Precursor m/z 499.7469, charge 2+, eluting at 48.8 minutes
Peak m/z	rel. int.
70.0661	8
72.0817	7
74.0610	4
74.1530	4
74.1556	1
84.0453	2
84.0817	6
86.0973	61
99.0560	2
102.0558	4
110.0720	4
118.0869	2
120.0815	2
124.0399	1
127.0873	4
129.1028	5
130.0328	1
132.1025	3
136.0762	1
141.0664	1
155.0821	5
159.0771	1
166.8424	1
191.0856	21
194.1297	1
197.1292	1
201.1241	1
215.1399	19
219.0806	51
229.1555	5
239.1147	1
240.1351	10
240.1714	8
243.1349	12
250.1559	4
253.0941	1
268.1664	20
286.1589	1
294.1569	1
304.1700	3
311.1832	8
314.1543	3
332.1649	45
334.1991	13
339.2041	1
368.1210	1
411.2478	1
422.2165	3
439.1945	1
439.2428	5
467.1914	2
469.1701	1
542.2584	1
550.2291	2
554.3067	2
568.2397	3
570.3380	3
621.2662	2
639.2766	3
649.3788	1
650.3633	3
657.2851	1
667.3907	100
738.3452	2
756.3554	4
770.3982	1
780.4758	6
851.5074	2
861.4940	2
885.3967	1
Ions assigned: [(118.09, "y1 +V"), (542.26, "y5"), (657.29, "y6 +D"), (756.36, "y7 +V"), (885.40, "y8 +E"), (243.13, "b2 +LE"), (639.28, "y6-H2O"), (738.35, "y7-H2O"), (215.14, "a2"), (368.12, "internal DDH"), (467.19, "internal VDDH"), (469.17, "internal DDHT"), (72.08, "V immonium"), (74.06, "T immonium"), (84.05, "E-H2O immonium"), (86.10, "L/I immonium"), (102.06, "E immonium"), (110.07, "H immonium")]
Leading candidate: LEVDDHTAV 99%
Error: +7.6 ppm
Matched intensity: 25%
Protein: Epiplakin (EPPK1, P58107)
Protein positions: 1440-1448
Organism: Homo sapiens
Order not shown by the fragments: D5-A8

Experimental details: The sample was prepared from Homo sapiens. Experimental condition: strain: HAP1; material: cultured cells; extract: HLA class I immunopeptides (W6/32 immunoprecipitation). Proteolytic digestion was not part of the sample preparation. Instrument used: Q Exactive HF. Fragmentation used: HCD.